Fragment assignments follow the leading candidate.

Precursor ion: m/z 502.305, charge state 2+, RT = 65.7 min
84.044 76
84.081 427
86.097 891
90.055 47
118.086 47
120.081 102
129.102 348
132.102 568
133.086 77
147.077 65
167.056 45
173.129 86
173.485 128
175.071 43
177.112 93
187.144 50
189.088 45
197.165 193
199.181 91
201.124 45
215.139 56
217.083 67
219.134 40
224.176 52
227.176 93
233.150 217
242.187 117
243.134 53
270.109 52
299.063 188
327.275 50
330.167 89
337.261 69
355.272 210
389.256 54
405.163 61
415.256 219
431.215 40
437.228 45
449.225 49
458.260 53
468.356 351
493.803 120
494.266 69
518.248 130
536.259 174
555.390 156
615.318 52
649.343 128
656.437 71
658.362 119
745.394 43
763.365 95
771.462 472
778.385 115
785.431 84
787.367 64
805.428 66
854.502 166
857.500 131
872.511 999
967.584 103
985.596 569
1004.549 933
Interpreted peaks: 132.102 = y1 | 233.150 = y2 | 449.225 = y4 | 536.259 = y5 | 649.343 = y6 | 242.187 = b2 | 355.272 = b3 | 468.356 = b4 | 555.390 = b5 | 656.437 = b6 | 771.462 = b7 | 872.511 = b8 | 215.139 = y2-H2O | 330.167 = y3-H2O | 431.215 = y4-H2O | 518.248 = y5-H2O | 857.500 = y8-H2O | 224.176 = b2-H2O | 337.261 = b3-H2O | 854.502 = b8-H2O | 327.275 = a3 | 173.129 = internal LS-CO | 189.088 = internal ST | 199.181 = internal LI-CO | 201.124 = internal LS | 217.083 = internal TD | 227.176 = internal LI | 405.163 = internal STDT | 415.256 = internal ILST | 84.081 = imm. K-NH3 | 86.097 = imm. L/I
Interpretation: KLILSTDTL
Confidence in the match: secure, 99%
Mods: none | Molecular formula: C45H82N10O15 | Calculated mass: 1002.5961 Da | Share of listed intensity explained: 60% | Bond coverage: 7 of 8 | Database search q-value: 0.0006 | From protein: Ubiquinol-cytochrome c reductase complex assembly factor 2 (UQCC2, Q9BRT2) | Protein positions: 89-97 | Taxon: Homo sapiens

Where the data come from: The sample was sourced from Homo sapiens. Sample conditions: run type: fraction series; strain: SK-N-MC expressing HLA-A*02:01; material: cells; health: Ewing sarcoma; treatment: untreated; extract: HLA class I peptides (bb7.2 immunoprecipitation); fraction: 2. The peptides under study were measured in the absence of a protease digestion step. Acquisition instrument: Orbitrap Fusion.